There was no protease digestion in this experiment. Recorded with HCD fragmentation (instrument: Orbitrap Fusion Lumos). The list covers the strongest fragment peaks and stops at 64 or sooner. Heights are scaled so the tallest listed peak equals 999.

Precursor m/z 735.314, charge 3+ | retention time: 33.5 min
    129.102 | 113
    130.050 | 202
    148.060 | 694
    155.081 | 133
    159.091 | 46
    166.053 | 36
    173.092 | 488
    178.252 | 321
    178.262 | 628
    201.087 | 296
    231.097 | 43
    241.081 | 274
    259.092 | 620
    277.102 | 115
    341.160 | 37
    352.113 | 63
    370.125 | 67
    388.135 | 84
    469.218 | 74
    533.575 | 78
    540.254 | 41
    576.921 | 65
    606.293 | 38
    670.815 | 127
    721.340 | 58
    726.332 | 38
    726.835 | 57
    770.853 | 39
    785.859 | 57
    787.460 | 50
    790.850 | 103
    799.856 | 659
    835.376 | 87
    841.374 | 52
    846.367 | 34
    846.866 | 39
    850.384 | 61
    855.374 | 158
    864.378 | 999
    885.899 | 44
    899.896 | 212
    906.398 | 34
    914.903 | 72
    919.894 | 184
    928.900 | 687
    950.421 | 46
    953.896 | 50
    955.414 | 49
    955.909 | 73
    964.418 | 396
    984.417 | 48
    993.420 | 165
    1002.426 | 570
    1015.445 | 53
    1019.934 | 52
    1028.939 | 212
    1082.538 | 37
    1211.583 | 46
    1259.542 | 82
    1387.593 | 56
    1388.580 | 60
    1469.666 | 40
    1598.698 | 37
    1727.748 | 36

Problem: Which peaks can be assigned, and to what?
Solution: 148.060 [y1 +E] | 155.081 [b2 +PG] | 341.160 [b3 +W] | 469.218 [b4 +Q] | 540.254 [b5 +A] | 1082.538 [b9] | 1211.583 [b10 +E] | 606.293 [b10++] | 670.815 [b11++ +E] | 1469.666 [b12 +E] | 1598.698 [b13 +E] | 799.856 [b13++] | 1727.748 [b14 +E] | 864.378 [b14++] | 928.900 [b15++ +E] | 993.420 [b16++ +E] | 1028.939 [b17++ +A] | 130.050 [y1-H2O] | 201.087 [y2-H2O] | 726.332 [b12-H2O++] | 790.850 [b13-H2O++] | 855.374 [b14-H2O++] | 919.894 [b15-H2O++] | 984.417 [b16-H2O++] | 1019.934 [b17-H2O++] | 231.097 [internal-EE-CO] | 241.081 [internal-EE-H2O] | 259.092 [internal-EE] | 370.125 [internal-EEE-H2O] | 388.135 [internal-EEE] | 159.091 [immonium W] | 726.835 [b12-H2O++ 13C]

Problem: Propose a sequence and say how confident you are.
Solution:
* PGWQAKREEEEEEEEEAE: 0.99